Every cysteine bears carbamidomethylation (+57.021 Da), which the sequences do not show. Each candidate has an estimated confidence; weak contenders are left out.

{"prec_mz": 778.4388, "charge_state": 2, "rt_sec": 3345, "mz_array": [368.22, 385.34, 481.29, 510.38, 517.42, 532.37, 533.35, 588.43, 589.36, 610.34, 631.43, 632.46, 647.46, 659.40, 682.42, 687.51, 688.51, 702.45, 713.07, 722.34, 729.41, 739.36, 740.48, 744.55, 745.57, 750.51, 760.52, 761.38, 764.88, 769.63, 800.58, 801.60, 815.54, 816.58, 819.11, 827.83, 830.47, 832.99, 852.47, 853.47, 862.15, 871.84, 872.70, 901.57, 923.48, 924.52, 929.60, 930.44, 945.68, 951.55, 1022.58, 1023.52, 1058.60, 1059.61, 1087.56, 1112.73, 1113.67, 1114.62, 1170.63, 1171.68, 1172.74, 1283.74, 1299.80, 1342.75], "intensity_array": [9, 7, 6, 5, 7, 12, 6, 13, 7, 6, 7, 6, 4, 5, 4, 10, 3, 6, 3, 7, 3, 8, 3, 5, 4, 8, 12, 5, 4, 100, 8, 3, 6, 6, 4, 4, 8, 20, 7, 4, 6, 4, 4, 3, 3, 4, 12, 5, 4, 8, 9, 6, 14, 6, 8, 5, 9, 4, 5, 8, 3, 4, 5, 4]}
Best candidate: QQQLEELVASVIAK [99%]
Modifications: none | Calculated monoisotopic mass: 1554.8617 Da | Backbone bonds with an ion: 8 of 13 | Taxon: Chlamydomonas reinhardtii | Stretches of unproven order: S10-K14
Marked peaks:
* 517.42 = y5
* 588.43 = y6
* 687.51 = y7
* 800.58 = y8
* 929.60 = y9
* 1058.60 = y10
* 1171.68 = y11
* 1299.80 = y12
* 385.34 = b3
* 368.22 = b3-NH3
* 481.29 = b4-NH3
* 610.34 = b5-NH3
* 739.36 = b6-NH3
* 852.47 = b7-NH3
* 951.55 = b8-NH3
* 1022.58 = b9-NH3
* 769.63 = precursor-H2O++
* 688.51 = y7 M+1
* 740.48 = b6-NH3 M+1
* 801.60 = y8 M+1
* 853.47 = b7-NH3 M+1
* 930.44 = y9 M+1
* 1023.52 = b9-NH3 M+1
* 1059.61 = y10 M+1
* 1172.74 = y11 M+1

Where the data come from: Derived from Chlamydomonas reinhardtii. Experimental condition: run type: fraction series; material: whole cells; fraction: 50. Proteins were subjected to digestion with trypsin. The data were collected using CID fragmentation. Fragments were measured at unit resolution, so match them within 0.5 m/z.